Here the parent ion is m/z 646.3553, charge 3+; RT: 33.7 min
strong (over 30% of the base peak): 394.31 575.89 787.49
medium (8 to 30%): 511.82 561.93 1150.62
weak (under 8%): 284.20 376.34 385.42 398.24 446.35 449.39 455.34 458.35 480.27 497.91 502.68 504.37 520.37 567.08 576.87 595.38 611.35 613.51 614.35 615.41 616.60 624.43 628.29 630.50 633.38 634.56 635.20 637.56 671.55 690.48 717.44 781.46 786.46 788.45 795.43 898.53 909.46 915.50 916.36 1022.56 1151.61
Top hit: [TMT6plex]-IHN[Deamidated]AENIQPGEQK[TMT6plex]
Match probability: 98%
Mods: a TMT 6/10/11-plex tag on the N-terminus, deamidation on N3 and a TMT 6/10/11-plex tag on K13; Calculated mass: 1936.0420 Da; Precursor mass error: +1.1 ppm; Matched intensity: 84%; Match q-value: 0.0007; From protein: Eukaryotic translation initiation factor 4 gamma 1 (EIF4G1, Q04637); Protein positions: 581-593; Measured neutral mass: 1936.044 Da; Residues the ladder does not order: I1-H2, A4-E5
Labelled peaks: 575.89 = b8 2+ | 787.49 = y5 | 394.31 = y5 2+ | 1150.62 = b8 | 511.82 = b7 2+ | 455.34 = b6 2+ | 504.37 = y2 | 717.44 = b11 2+ | 788.45 = y5 isotope | 1022.56 = b7 | 376.34 = y1 | 690.48 = y4 | 915.50 = y6 | 781.46 = b12 2+ | 449.39 = y6-H2O 2+ | 458.35 = y6 2+ | 1151.61 = b8 isotope | 633.38 = y3 | 624.43 = b9 2+ | 480.27 = b2 | 595.38 = b3 | 916.36 = y6 isotope | 909.46 = b6 | 795.43 = b5

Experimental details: Taxon: Homo sapiens. The sample was digested using trypsin. Mass spectrometer: Orbitrap Fusion Lumos. Fragmentation method: CID. Fragment masses are of low resolution, good to about 0.5 m/z.